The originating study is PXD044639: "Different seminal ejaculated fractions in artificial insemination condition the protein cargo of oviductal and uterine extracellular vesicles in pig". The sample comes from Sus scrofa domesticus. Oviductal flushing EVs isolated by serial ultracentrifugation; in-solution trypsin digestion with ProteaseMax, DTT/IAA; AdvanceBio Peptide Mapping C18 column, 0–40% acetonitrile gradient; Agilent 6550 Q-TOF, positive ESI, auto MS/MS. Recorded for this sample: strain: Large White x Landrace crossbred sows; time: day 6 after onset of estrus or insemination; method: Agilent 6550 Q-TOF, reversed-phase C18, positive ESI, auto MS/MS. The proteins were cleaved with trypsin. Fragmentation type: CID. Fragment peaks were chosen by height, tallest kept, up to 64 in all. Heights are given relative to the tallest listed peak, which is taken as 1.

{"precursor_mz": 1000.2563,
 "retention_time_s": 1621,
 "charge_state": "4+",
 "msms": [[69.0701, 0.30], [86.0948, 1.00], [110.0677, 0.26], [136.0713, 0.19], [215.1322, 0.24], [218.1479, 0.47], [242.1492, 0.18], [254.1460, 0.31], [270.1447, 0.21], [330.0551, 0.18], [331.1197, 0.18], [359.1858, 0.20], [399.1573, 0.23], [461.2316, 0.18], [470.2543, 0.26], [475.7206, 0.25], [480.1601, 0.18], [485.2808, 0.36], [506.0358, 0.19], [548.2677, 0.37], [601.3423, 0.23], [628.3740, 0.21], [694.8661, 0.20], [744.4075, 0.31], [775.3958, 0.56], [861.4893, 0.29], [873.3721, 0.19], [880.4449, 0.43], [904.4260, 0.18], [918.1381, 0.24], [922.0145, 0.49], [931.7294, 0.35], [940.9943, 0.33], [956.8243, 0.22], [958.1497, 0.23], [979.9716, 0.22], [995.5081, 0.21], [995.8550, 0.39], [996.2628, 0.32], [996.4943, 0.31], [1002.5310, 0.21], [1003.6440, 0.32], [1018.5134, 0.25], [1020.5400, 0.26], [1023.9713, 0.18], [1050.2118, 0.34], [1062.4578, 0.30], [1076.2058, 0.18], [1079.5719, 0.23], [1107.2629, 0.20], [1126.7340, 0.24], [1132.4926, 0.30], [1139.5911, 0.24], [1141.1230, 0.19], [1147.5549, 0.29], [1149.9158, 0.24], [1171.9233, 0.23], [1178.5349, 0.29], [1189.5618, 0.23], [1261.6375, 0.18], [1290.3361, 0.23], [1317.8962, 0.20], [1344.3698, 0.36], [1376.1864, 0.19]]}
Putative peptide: SGLNLYDHLSAMLTN(+0.98)VLDKRPENAVDIIENISQDAK - very low, 35% or SGLNLYDHLSAMLTNVLDKRPENAVDIIENISQDAK selected as M+1 - very low, 30% or SGLN(+0.98)LYDHLSAMLTNVLDKRPENAVDIIENISQDAK - very low, 5%
Neutral mass: 3996.996 Da
Labelled peaks for the leading candidate: 86.0948 is imm. L/I, 218.1479 is y2, 461.2316 is y4, 485.2808 is b5, 548.2677 is y5, 775.3958 is y7, 904.4260 is y8, 956.8243 is b26³⁺, 979.9716 is b18²⁺, 995.5081 is b9-H2O, 995.8550 is y27³⁺, 996.4943 is b9-NH3, 1020.5400 is y18²⁺, 1171.9233 is y31³⁺